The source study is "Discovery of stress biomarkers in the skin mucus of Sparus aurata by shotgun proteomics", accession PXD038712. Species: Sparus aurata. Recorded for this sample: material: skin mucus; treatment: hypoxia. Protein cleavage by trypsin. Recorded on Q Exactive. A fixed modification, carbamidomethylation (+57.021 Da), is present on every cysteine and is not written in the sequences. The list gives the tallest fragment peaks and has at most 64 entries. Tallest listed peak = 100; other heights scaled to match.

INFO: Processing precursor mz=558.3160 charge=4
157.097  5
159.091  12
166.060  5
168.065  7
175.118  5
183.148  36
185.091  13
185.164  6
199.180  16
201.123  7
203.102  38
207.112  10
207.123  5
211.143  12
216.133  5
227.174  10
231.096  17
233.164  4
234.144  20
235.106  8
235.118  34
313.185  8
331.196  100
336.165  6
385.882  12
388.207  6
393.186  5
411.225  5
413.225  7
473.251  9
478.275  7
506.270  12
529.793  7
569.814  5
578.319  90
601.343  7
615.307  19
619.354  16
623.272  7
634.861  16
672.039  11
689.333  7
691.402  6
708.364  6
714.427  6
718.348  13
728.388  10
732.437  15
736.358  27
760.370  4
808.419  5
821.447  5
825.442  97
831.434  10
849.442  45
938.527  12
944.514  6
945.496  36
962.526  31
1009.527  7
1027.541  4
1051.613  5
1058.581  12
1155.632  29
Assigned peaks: 234.14 is y2 +SK, 331.20 is y3 +P, 945.50 is y8, 473.25 is y8++, 1058.58 is y9 +I, 529.79 is y9++, 1155.63 is y10 +P, 578.32 is y10++, 385.88 is y10+++, 634.86 is y11++ +L, 691.40 is y12++ +L, 231.10 is b2 +TE, 623.27 is b6, 736.36 is b7 +L, 849.44 is b8 +L, 962.53 is b9 +L, 216.13 is y2-H2O, 313.19 is y3-H2O, 157.10 is y3-H2O++, 718.35 is b7-H2O, 831.43 is b8-H2O, 944.51 is b9-H2O, 203.10 is a2, 708.36 is a7, 821.45 is a8, 183.15 is internal LP-CO, 185.09 is internal PS, 199.18 is internal LL-CO, 207.12 is internal PH-CO, 211.14 is internal LP, 227.17 is internal LL, 235.12 is internal PH, 336.17 is internal PHT, 393.19 is internal PHTG, 506.27 is internal PHTGL, 619.35 is internal PHTGLL
ID: TEPHTGLLLLPITERLDPSK (very strong)
Elemental formula: C100H168N26O31
Theoretical neutral mass: 2229.2369 Da
Mass error: -0.9 ppm
Bond coverage: 10 of 19
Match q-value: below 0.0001
Order taken from the database: T1-E2, P3-G6, T13-D17, S19-K20